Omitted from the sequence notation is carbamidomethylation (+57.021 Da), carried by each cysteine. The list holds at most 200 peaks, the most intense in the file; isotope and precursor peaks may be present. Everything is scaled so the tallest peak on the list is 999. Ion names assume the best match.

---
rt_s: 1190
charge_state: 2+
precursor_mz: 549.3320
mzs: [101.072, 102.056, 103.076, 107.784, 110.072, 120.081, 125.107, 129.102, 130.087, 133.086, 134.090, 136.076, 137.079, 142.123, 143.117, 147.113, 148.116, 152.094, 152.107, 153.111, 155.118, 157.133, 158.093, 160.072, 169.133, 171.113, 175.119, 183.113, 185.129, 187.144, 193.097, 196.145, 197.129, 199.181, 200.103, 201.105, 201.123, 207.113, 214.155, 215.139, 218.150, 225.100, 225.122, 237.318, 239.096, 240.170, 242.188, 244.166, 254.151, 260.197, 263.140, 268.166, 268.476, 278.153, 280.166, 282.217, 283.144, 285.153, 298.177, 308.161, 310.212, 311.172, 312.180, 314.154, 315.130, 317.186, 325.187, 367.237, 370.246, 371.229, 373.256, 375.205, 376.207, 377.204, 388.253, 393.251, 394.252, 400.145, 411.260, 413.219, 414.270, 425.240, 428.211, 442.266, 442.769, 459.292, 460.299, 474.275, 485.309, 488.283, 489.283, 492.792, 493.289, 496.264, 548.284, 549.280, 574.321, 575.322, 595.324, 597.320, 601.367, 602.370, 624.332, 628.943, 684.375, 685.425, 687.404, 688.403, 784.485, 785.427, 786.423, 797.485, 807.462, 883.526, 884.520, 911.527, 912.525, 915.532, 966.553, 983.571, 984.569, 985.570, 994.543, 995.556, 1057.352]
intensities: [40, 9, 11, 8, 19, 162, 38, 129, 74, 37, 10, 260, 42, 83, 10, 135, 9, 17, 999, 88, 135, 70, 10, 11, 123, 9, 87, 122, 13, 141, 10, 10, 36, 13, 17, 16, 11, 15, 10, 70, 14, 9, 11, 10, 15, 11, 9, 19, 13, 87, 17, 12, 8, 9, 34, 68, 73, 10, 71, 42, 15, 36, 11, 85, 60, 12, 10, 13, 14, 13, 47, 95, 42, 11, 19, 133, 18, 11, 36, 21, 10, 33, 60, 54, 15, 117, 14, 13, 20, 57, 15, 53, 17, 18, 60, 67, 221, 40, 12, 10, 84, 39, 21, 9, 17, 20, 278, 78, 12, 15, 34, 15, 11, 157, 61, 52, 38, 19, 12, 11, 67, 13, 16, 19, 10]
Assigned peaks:
147.11,y1 +K
260.20,y2 +L
388.25,y3 +Q
459.29,y4 +A
574.32,y5 +D
687.40,y6 +L
883.53,y7 +K(+68.03)
442.27,y7²⁺
984.57,y8 +T
492.79,y8²⁺
215.14,b2 +LT
411.26,b3 +K(+68.03)
129.10,y1-H2O
130.09,y1-NH3
242.19,y2-H2O
370.25,y3-H2O
371.23,y3-NH3
197.13,b2-H2O
393.25,b3-H2O
187.14,a2
315.13,internal DAQ
425.24,internal K(+68.03)LD
428.21,internal LDAQ
101.07,imm Q
148.12,y1 isotope
394.25,b3-H2O isotope
442.77,y7²⁺ isotope
460.30,y4 isotope
493.29,y8²⁺ isotope
575.32,y5 isotope
688.40,y6 isotope
985.57,y8 isotope
Plausible peptides:
1. LTK(+68.03)LDAQLK, 99%
Calculated monoisotopic mass: 1096.6492 Da | Mass error: +0.2 ppm | Explained intensity: 35% | Backbone bonds with an ion: 8 of 8 | Protein match: Uncharacterized protein YggN (yggN, P0ADT1) | Protein's organism: Escherichia coli | Residues the ladder does not order: none

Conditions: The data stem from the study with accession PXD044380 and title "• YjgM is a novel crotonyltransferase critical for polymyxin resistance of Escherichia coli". The sample comes from Escherichia coli. Digest: trypsin. Instrument: Q Exactive, HCD.